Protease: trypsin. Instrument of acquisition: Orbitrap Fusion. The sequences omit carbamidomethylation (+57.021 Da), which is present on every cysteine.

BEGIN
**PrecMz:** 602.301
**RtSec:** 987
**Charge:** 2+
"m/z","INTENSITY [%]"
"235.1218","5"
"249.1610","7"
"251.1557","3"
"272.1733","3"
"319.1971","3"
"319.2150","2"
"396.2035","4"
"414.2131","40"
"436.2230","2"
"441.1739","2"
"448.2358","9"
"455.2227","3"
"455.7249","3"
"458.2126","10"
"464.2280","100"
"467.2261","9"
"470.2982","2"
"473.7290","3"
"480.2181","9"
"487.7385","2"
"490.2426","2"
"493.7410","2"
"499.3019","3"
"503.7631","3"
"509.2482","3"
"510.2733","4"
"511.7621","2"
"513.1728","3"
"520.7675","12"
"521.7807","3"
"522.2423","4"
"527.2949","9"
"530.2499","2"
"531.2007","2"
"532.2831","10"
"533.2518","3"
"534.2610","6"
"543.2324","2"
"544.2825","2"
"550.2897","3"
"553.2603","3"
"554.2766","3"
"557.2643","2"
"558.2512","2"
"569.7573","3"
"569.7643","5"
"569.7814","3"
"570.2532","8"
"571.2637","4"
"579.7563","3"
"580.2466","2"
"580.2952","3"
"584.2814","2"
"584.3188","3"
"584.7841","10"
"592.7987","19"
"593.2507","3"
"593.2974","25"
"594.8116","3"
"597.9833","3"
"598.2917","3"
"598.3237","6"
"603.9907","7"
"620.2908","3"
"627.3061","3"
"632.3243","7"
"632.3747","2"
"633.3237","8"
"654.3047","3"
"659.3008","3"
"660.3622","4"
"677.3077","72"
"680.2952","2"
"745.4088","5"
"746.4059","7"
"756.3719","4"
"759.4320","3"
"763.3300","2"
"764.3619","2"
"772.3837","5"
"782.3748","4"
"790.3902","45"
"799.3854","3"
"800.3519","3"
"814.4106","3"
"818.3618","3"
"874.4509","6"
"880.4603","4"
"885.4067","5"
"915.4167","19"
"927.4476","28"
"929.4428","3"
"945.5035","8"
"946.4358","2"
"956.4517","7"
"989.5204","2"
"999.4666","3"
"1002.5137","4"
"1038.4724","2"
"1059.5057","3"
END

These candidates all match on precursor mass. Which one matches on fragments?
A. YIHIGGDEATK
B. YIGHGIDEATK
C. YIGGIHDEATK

Result: A, YIHIGGDEATK.

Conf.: almost certain
Peaks accounted for: [(319.1971, "y3+"), (448.2358, "y4+"), (620.2908, "y6+"), (677.3077, "y7+"), (790.3902, "y8+"), (927.4476, "y9+"), (464.2280, "y9++"), (520.7675, "y10++"), (414.2131, "b3+"), (527.2949, "b4+"), (584.3188, "b5+"), (756.3719, "b7+"), (885.4067, "b8+"), (956.4517, "b9+"), (659.3008, "y7-H2O+"), (772.3837, "y8-H2O+"), (455.2227, "y9-H2O++"), (511.7621, "y10-H2O++"), (396.2035, "b3-H2O+"), (249.1610, "a2+"), (499.3019, "a4+"), (593.2974, "p-H2O++"), (455.7249, "y9-H2O++ M+1")]